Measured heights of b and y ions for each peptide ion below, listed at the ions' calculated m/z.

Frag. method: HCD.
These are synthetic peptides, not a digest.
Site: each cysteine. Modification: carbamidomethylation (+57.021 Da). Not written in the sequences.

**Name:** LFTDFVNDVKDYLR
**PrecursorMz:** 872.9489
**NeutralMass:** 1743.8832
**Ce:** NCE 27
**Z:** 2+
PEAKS
175.119 111 = y1
261.160 333 = b2
362.207 55 = b3
451.266 278 = y3
477.234 166 = b4
566.293 166 = y4
624.303 166 = b5
634.835 389 = y10++
692.349 222 = y11++
694.388 222 = y5
723.371 111 = b6
742.873 999 = y12++
793.457 222 = y6
816.407 333 = y13++
908.484 166 = y7
952.441 55 = b8
1022.527 666 = y8
1121.595 389 = y9
1268.663 166 = y10
1294.631 111 = b11
1383.690 166 = y11
1484.738 222 = y12
$$$$

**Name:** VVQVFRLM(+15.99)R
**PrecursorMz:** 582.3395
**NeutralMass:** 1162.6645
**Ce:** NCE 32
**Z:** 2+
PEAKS
175.119 999 = y1
199.144 569 = b2
322.154 40 = y2
327.203 769 = b3
419.242 30 = y6++
426.271 140 = b4
435.238 170 = y3
483.271 180 = y7++
532.805 130 = y8++
573.340 629 = b5
729.441 150 = b6
738.408 40 = y5
837.476 60 = y6
842.525 140 = b7
965.535 60 = y7
989.560 230 = b8
$$$$

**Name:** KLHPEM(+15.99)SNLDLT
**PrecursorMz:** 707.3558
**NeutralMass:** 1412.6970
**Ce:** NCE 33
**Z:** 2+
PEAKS
120.066 170 = y1
233.150 280 = y2
242.186 180 = b2
376.692 40 = b6++
379.245 999 = b3
420.208 30 = b7++
477.229 270 = b8++
533.771 160 = b9++
591.285 420 = b10++
605.341 50 = b5
647.827 40 = b11++
752.376 50 = b6
839.408 20 = b7
953.451 100 = b8
1035.466 10 = y9
1066.535 30 = b9
1181.562 70 = b10
$$$$

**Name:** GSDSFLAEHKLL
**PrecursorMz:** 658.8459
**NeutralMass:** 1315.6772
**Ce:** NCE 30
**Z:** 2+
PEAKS
132.102 66 = y1
145.061 210 = b2
245.186 355 = y2
260.088 263 = b3
347.120 513 = b4
373.281 486 = y3
412.255 315 = y7++
485.790 158 = y8++
494.188 355 = b5
510.340 526 = y4
529.306 513 = y9++
536.757 145 = b10++
586.819 276 = y10++
593.299 855 = b11++
607.272 158 = b6
630.335 184 = y11++
639.382 276 = y5
678.309 92 = b7
710.420 999 = y6
807.352 39 = b8
823.504 855 = y7
944.411 145 = b9
970.572 342 = y8
1057.604 197 = y9
1072.506 329 = b10
1172.631 105 = y10
$$$$

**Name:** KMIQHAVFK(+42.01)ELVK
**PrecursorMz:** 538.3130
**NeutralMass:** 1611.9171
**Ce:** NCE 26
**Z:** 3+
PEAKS
147.113 120 = y1
246.181 40 = y2
319.676 320 = b5++
355.194 450 = b6++
359.265 20 = y3
403.245 100 = y6++
404.729 270 = b7++
452.779 50 = y7++
478.263 40 = b8++
488.308 90 = y4
501.285 40 = b4
556.827 160 = y9++
563.315 60 = b9++
620.856 70 = y10++
627.837 260 = b10++
638.344 150 = b5
658.413 110 = y5
677.398 360 = y11++
684.379 190 = b11++
709.381 70 = b6
733.913 90 = b12++
742.918 999 = y12++
805.482 579 = y6
808.450 20 = b7
904.550 420 = y7
975.587 210 = y8
1112.646 40 = y9
$$$$

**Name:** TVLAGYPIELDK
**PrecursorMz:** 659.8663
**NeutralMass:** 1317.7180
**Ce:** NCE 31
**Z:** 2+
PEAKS
147.113 30 = y1
201.123 999 = b2
262.140 70 = y2
314.207 320 = b3
357.705 20 = y6++
375.224 100 = y3
385.245 40 = b4
439.237 10 = y7++
442.266 10 = b5
503.266 20 = y9++
504.266 150 = y4
559.808 10 = y10++
617.350 20 = y5
714.403 949 = y6
877.467 160 = y7
934.488 759 = y8
1005.525 709 = y9
1118.609 639 = y10
$$$$

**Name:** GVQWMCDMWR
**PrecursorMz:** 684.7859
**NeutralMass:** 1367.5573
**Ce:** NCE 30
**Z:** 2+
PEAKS
157.097 260 = b2
175.119 290 = y1
285.156 360 = b3
361.198 120 = y2
449.672 30 = y6++
471.235 80 = b4
492.239 190 = y3
606.741 20 = y8++
607.266 170 = y4
767.296 599 = y5
898.337 799 = y6
1084.416 999 = y7
1212.475 130 = y8
$$$$

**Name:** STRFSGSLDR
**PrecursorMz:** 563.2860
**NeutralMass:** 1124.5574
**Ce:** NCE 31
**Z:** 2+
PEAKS
175.119 999 = y1
189.087 110 = b2
290.146 40 = y2
345.188 150 = b3
403.230 20 = y3
469.246 60 = y8++
476.230 20 = b9++
490.262 30 = y4
492.257 20 = b4
519.770 20 = y9++
547.283 150 = y5
579.289 40 = b5
634.315 260 = y6
636.310 50 = b6
723.342 130 = b7
781.384 410 = y7
836.426 140 = b8
951.453 779 = b9
$$$$

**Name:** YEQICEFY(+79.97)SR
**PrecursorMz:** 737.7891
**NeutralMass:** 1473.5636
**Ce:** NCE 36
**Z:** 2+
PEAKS
175.119 350 = y1
262.151 140 = y2
293.113 599 = b2
421.172 390 = b3
505.181 270 = y3
652.249 659 = y4
781.292 200 = y5
941.322 999 = y6
1054.406 629 = y7
$$$$

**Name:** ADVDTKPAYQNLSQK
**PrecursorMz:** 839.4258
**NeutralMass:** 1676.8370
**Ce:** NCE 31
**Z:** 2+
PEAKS
147.113 40 = y1
187.071 80 = b2
275.171 50 = y2
286.140 70 = b3
362.203 130 = y3
401.167 100 = b4
475.287 40 = y4
502.214 140 = b5
524.775 90 = y9++
588.822 50 = y10++
589.330 90 = y5
602.286 20 = b11++
630.309 20 = b6
639.346 40 = y11++
696.859 30 = y12++
717.389 50 = y6
727.362 10 = b7
746.394 60 = y13++
798.399 30 = b8
880.452 80 = y7
951.489 50 = y8
961.463 20 = b9
1048.542 999 = y9
1089.521 20 = b10
1176.637 90 = y10
1203.564 20 = b11
1277.685 50 = y11
1316.648 20 = b12
1392.712 40 = y12
$$$$

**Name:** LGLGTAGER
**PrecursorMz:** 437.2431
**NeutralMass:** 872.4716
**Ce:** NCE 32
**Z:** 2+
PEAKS
171.113 200 = b2
175.119 90 = y1
267.138 10 = y5++
284.197 20 = b3
361.183 120 = y3
432.220 180 = y4
533.268 200 = y5
590.289 999 = y6
703.373 260 = y7
760.395 779 = y8
$$$$

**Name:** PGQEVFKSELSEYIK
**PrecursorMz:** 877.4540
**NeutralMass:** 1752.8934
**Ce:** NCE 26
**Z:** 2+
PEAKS
147.113 410 = y1
260.197 519 = y2
283.140 559 = b3
412.183 759 = b4
423.260 420 = y3
511.251 779 = b5
552.303 90 = y4
639.335 190 = y5
658.320 609 = b6
666.328 280 = b12++
747.859 869 = b13++
752.419 300 = y6
786.414 629 = b7
800.417 400 = y13++
804.401 539 = b14++
828.928 500 = y14++
873.446 100 = b8
881.461 170 = y7
968.494 959 = y8
1002.489 100 = b9
1096.589 589 = y9
1115.573 270 = b10
1202.605 80 = b11
1243.657 999 = y10
1331.648 240 = b12
1342.725 360 = y11
1471.768 100 = y12
1494.711 300 = b13
$$$$